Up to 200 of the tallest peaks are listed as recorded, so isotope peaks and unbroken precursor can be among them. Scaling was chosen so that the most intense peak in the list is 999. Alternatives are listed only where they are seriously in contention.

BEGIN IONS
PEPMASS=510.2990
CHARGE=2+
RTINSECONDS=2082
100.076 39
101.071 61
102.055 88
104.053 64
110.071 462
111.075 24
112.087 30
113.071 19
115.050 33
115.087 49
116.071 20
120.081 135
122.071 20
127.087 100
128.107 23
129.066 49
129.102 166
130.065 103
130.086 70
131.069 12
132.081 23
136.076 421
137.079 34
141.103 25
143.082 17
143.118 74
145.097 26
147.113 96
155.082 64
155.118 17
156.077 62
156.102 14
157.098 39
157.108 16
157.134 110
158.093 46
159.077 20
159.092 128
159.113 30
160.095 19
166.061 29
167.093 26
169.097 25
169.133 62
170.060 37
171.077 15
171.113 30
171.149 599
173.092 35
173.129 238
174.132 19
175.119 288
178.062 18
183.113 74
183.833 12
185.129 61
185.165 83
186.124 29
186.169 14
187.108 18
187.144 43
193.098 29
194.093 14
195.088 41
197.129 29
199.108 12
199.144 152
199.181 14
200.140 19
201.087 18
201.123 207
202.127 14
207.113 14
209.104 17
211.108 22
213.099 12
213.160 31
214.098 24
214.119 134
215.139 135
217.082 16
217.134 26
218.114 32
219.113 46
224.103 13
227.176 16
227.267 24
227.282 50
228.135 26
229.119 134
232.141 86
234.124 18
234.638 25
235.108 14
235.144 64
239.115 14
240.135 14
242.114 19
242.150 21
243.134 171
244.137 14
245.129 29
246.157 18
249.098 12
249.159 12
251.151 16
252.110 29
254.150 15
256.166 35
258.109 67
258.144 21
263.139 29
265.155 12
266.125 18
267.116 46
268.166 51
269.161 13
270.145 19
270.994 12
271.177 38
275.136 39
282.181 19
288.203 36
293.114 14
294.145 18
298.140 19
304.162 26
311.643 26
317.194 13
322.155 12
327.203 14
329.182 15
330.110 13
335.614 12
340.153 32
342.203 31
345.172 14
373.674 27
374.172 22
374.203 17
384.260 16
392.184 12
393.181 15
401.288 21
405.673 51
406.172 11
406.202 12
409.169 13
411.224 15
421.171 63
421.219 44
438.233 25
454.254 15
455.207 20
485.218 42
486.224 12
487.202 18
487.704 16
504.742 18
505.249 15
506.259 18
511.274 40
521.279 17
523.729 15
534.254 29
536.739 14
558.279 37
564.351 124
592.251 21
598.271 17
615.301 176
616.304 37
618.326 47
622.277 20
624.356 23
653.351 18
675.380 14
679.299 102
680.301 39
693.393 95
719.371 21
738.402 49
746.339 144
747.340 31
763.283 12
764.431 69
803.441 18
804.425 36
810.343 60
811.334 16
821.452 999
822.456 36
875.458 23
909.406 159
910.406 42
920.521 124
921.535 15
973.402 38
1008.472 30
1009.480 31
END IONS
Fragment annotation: 175.12 y(1) +R, 288.20 y(2) +L, 401.29 y(3) +I, 564.35 y(4) +Y, 693.39 y(5) +E, 764.43 y(6) +A, 821.45 y(7) +G, 920.52 y(8) +V, 199.14 b(2) +VV, 256.17 b(3) +G, 327.20 b(4) +A, 157.11 y(1)-H2O, 158.09 y(1)-NH3, 271.18 y(2)-NH3, 384.26 y(3)-NH3, 675.38 y(5)-H2O, 374.20 y(6)-NH3++, 803.44 y(7)-H2O, 804.43 y(7)-NH3, 438.23 b(5)-H2O, 171.15 a(2), 228.14 int(VGA), 258.11 int(GAE), 421.17 int(GAEY), 102.06 immonium E, 112.09 immonium R-NH3, 136.08 immonium Y, 137.08 immonium Y iso1, 822.46 y(7) iso1
Putative IDs:
1. VVGAEYILR | almost certain, 99%
Mods: none
Monoisotopic mass: 1018.5811 Da
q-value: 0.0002
Specificity: one end was not made by the enzyme
Residues the ladder does not order: none

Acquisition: The digesting enzyme was trypsin. Fragmentation | HCD.